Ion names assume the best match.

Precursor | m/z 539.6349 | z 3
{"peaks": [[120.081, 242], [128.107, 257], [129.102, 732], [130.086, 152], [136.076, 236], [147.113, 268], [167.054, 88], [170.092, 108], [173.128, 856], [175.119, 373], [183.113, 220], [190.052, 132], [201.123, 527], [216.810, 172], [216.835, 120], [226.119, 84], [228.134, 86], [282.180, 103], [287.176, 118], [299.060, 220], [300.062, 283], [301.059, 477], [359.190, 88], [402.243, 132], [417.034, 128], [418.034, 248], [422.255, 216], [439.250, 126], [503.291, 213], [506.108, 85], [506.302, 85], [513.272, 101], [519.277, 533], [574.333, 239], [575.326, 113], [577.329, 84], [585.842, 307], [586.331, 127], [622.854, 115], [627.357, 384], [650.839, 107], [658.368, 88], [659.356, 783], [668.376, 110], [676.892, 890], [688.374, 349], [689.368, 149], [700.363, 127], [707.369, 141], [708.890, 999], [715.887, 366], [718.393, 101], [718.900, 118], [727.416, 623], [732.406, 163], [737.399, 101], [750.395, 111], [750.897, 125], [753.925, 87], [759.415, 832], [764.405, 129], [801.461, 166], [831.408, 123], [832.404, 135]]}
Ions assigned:
| m/z | ion |
|---|---|
| 175.119 | y1 +R |
| 402.243 | y3 +VQ |
| 503.291 | y4 +T |
| 574.333 | y5 +A |
| 688.374 | y6 +N |
| 801.461 | y7 +L |
| 585.842 | y10^2 +NRV |
| 659.356 | y11^2 +M[Oxidation] |
| 708.890 | y12^2 +V |
| 759.415 | y13^2 +T |
| 201.123 | b2 +VT |
| 359.190 | b6^2 |
| 577.329 | y10-17^2 |
| 627.357 | y11-64^2 |
| 650.839 | y11-17^2 |
| 676.892 | y12-64^2 |
| 727.416 | y13-64^2 |
| 750.897 | y13-17^2 |
| 183.113 | b2-18 |
| 282.180 | b3-18 |
| 173.128 | a2 |
| 228.134 | internal-LN |
Call: VTVM[Oxidation]NRVLNATVQR
Estimated confidence: 0.99
PTMs: oxidation on M4; Theoretical neutral mass: 1615.8828 Da; Precursor error: +0.0 ppm; Share of listed intensity explained: 53%; Bond coverage: 11 of 13; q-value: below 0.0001; Protein match: HECT domain E3 ubiquitin protein ligase 4 (Hectd4, E9Q2E4); Residues the ladder does not order: N5-R6, V12-Q13

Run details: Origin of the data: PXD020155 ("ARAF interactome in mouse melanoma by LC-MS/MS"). The biological source of the sample is Mus musculus. Conditions of this sample: strain: NRAS-mutated mouse melanoma cells; material: cultured melanoma cells; medium: HAM F-12 with 10% fetal bovine serum; extract: anti-ARAF immunoprecipitation, on-bead tryptic digest. Digestion was done with trypsin. Fragmentation by HCD; spectra measured on Q Exactive HF-X.